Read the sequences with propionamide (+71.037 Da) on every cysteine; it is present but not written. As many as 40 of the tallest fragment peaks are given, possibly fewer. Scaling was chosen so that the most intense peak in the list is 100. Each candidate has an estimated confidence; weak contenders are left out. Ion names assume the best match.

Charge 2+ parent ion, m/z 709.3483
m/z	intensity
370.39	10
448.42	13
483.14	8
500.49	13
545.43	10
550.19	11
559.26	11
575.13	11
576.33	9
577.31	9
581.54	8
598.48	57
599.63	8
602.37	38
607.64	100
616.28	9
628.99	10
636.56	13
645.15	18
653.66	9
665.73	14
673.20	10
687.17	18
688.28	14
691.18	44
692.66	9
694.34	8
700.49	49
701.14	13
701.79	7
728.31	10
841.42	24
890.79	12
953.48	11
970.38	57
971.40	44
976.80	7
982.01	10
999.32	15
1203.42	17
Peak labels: y4 at 448.42, y9++ at 545.43, y5-H2O at 559.26, b5-NH3 at 581.54, b5 at 598.48, b5 13C at 599.63, y10++ at 602.37, b10++ at 607.64, y6-H2O at 687.17, precursor-H2O++ at 700.49, precursor-NH3++ at 701.14, b7 at 841.42, b8-NH3 at 953.48, b8 at 970.38, b8 13C at 971.40, y10 at 1203.42
Interpretation: TINLRDQEKDGE, 99%
Mods: none; Calculated mass: 1416.6845 Da; Matched intensity: 62%; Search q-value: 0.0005; Protein match: 5,10-methylenetetrahydrofolate reductase (CPZ25_011930, A0A4P9C970); Location: 210-221; Neutral mass: 1416.682 Da

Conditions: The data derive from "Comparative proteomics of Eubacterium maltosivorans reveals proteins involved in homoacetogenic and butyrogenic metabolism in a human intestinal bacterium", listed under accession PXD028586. This sample is of Eubacterium maltosivorans origin. Eubacterium maltosivorans, a human intestinal acetogen, was grown on lactate plus acetate, on H2/CO2, or on glucose to find proteins involved in lactate use and in the Wood-Ljungdahl pathway. Cell proteomes from each growth condition (three biological replicates each) were compared. Experimental condition: material: cells; time: late exponential phase. Proteolytic enzyme: trypsin. Note that the data were acquired on LTQ Orbitrap with CID fragmentation. Fragment masses are of low resolution, good to about 0.5 m/z.